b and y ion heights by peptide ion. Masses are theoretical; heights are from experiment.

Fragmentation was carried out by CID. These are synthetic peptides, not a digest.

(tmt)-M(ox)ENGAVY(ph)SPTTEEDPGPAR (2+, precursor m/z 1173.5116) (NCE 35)
m/z 497.283 (999) y5
m/z 506.248 (20) b2
m/z 612.310 (40) y6
m/z 620.291 (20) b3
m/z 677.313 (20) b4
m/z 741.353 (30) y7
m/z 748.350 (30) b5
m/z 847.418 (50) b6
m/z 870.395 (30) y8
m/z 971.443 (40) y9
m/z 1090.448 (50) b7
m/z 1256.575 (50) y12
m/z 1375.580 (10) b10
m/z 1499.605 (40) y13
m/z 1598.673 (20) y14
m/z 1669.711 (10) y15
m/z 1726.732 (30) y16
m/z 1734.713 (30) b13
m/z 1849.740 (330) b14

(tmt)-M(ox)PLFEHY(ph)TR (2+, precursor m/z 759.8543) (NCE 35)
m/z 276.167 (30) y2
m/z 377.206 (400) b1
m/z 500.760 (20) b6²⁺
m/z 519.196 (80) y3
m/z 523.229 (100) y7²⁺
m/z 571.755 (80) y8²⁺
m/z 587.342 (100) b3
m/z 622.275 (30) b7²⁺
m/z 656.255 (490) y4
m/z 672.798 (50) b8²⁺
m/z 734.411 (90) b4
m/z 785.298 (30) y5
m/z 863.453 (290) b5
m/z 932.366 (190) y6
m/z 1000.512 (60) b6
m/z 1045.450 (50) y7
m/z 1142.503 (999) y8
m/z 1243.542 (40) b7
m/z 1344.590 (60) b8

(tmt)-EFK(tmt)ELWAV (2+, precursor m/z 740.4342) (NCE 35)
m/z 359.213 (30) b1
m/z 496.794 (240) b4²⁺
m/z 506.281 (50) b2
m/z 553.337 (430) b5²⁺
m/z 617.329 (10) y5
m/z 646.376 (919) b6²⁺
m/z 681.895 (999) b7²⁺
m/z 863.539 (10) b3
m/z 974.587 (60) y6
m/z 992.582 (30) b4
m/z 1105.666 (50) b5
m/z 1121.656 (40) y7

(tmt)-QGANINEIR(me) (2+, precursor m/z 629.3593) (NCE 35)
m/z 189.135 (120) y1
m/z 302.219 (340) y2
m/z 358.229 (330) b1
m/z 415.250 (150) b2
m/z 431.261 (30) y3
m/z 486.287 (180) b3
m/z 545.304 (90) y4
m/z 600.330 (420) b4
m/z 658.388 (80) y5
m/z 713.414 (360) b5
m/z 772.431 (150) y6
m/z 827.457 (220) b6
m/z 843.468 (110) y7
m/z 900.490 (739) y8
m/z 956.500 (999) b7
m/z 1069.584 (519) b8

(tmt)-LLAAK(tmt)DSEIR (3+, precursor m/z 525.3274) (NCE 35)
m/z 175.119 (40) y1
m/z 288.203 (300) y2
m/z 343.254 (40) b1
m/z 456.338 (30) b2
m/z 478.339 (40) b5²⁺
m/z 504.278 (140) y4
m/z 535.852 (210) b6²⁺
m/z 559.822 (30) y8²⁺
m/z 579.368 (70) b7²⁺
m/z 616.364 (60) y9²⁺
m/z 643.890 (999) b8²⁺
m/z 700.432 (80) b9²⁺

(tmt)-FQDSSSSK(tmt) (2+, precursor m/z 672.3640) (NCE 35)
m/z 376.276 (160) y1
m/z 377.239 (170) b1
m/z 463.308 (60) y2
m/z 505.297 (140) b2
m/z 550.340 (70) y3
m/z 620.324 (999) b3
m/z 637.372 (80) y4
m/z 707.356 (50) b4
m/z 724.404 (969) y5
m/z 794.388 (50) b5
m/z 839.431 (150) y6
m/z 881.420 (20) b6
m/z 967.489 (130) y7
m/z 968.452 (100) b7

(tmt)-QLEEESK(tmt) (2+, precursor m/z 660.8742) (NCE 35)
m/z 358.229 (631) b1
m/z 361.200 (13) y4²⁺
m/z 376.276 (329) y1
m/z 425.721 (13) y5²⁺
m/z 463.308 (723) y2
m/z 471.313 (381) b2
m/z 482.263 (26) y6²⁺
m/z 592.350 (447) y3
m/z 600.355 (592) b3
m/z 721.393 (552) y4
m/z 729.398 (355) b4
m/z 850.436 (486) y5
m/z 858.441 (552) b5
m/z 945.473 (184) b6
m/z 963.520 (999) y6

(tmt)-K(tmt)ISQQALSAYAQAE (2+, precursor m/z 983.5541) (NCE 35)
m/z 581.257 (20) y5
m/z 587.428 (50) b1
m/z 614.395 (200) b7²⁺
m/z 657.911 (220) b8²⁺
m/z 693.429 (400) b9²⁺
m/z 700.512 (50) b2
m/z 739.326 (10) y7
m/z 774.961 (549) b10²⁺
m/z 787.544 (20) b3
m/z 810.480 (629) b11²⁺
m/z 852.410 (10) y8
m/z 874.509 (999) b12²⁺
m/z 910.028 (669) b13²⁺
m/z 915.603 (50) b4
m/z 1043.661 (70) b5
m/z 1114.698 (100) b6
m/z 1227.782 (210) b7
m/z 1314.815 (90) b8
m/z 1385.852 (110) b9
m/z 1548.915 (80) b10
m/z 1619.952 (70) b11

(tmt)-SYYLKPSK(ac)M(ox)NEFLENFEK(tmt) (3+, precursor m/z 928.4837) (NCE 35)
m/z 376.276 (390) y1
m/z 383.718 (10) y4²⁺
m/z 442.758 (40) b5²⁺
m/z 448.240 (30) y5²⁺
m/z 480.266 (20) b2
m/z 491.284 (10) b6²⁺
m/z 504.782 (20) y6²⁺
m/z 505.318 (220) y2
m/z 578.316 (30) y7²⁺
m/z 619.853 (40) b8²⁺
m/z 642.837 (50) y8²⁺
m/z 643.329 (70) b3
m/z 652.387 (210) y3
m/z 693.370 (80) b9²⁺
m/z 699.859 (70) y9²⁺
m/z 750.392 (90) b10²⁺
m/z 756.413 (90) b4
m/z 766.430 (340) y4
m/z 773.376 (90) y10²⁺
m/z 814.913 (120) b11²⁺
m/z 858.429 (130) y11²⁺
m/z 884.508 (999) b5
m/z 888.447 (350) b12²⁺
m/z 895.472 (539) y5
m/z 901.945 (390) y12²⁺
m/z 944.989 (60) b13²⁺
m/z 950.472 (609) y13²⁺
m/z 981.561 (60) b6
m/z 1008.556 (240) y6
m/z 1009.511 (260) b14²⁺
m/z 1014.519 (60) y14²⁺
m/z 1066.532 (100) b15²⁺
m/z 1068.593 (60) b7
m/z 1071.061 (50) y15²⁺
m/z 1140.066 (120) b16²⁺
m/z 1152.593 (20) y16²⁺
m/z 1155.625 (210) y7
m/z 1204.588 (120) b17²⁺
m/z 1234.125 (30) y17²⁺
m/z 1238.698 (60) b8
m/z 1284.667 (100) y8
m/z 1385.734 (30) b9
m/z 1398.710 (50) y9
m/z 1499.777 (20) b10
m/z 1545.746 (30) y10
m/z 1628.819 (50) b11
m/z 1899.936 (10) y13

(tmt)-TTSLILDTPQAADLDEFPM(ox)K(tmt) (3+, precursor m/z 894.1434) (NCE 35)
m/z 310.686 (40) y3²⁺
m/z 331.218 (10) b1
m/z 376.276 (240) y1
m/z 384.220 (50) y4²⁺
m/z 432.266 (20) b2
m/z 448.741 (20) y5²⁺
m/z 506.255 (30) y6²⁺
m/z 519.298 (40) b3
m/z 523.311 (40) y2
m/z 562.797 (30) y7²⁺
m/z 620.364 (999) y3
m/z 632.382 (90) b4
m/z 655.829 (30) y9²⁺
m/z 691.347 (70) y10²⁺
m/z 745.466 (310) b5
m/z 755.376 (70) y11²⁺
m/z 767.432 (380) y4
m/z 803.903 (629) y12²⁺
m/z 854.427 (130) y13²⁺
m/z 858.550 (370) b6
m/z 911.940 (30) y14²⁺
m/z 968.482 (70) y15²⁺
m/z 973.577 (320) b7
m/z 1011.502 (270) y6
m/z 1025.024 (20) y16²⁺
m/z 1074.624 (480) b8
m/z 1081.566 (80) y17²⁺
m/z 1124.586 (70) y7
m/z 1171.677 (30) b9
m/z 1175.606 (20) y19²⁺
m/z 1239.613 (100) y8
m/z 1299.736 (70) b10
m/z 1310.650 (40) y9
m/z 1370.773 (60) b11
m/z 1381.687 (20) y10
m/z 1441.810 (80) b12
m/z 1556.837 (60) b13
m/z 1669.921 (20) b14
m/z 1913.990 (20) b16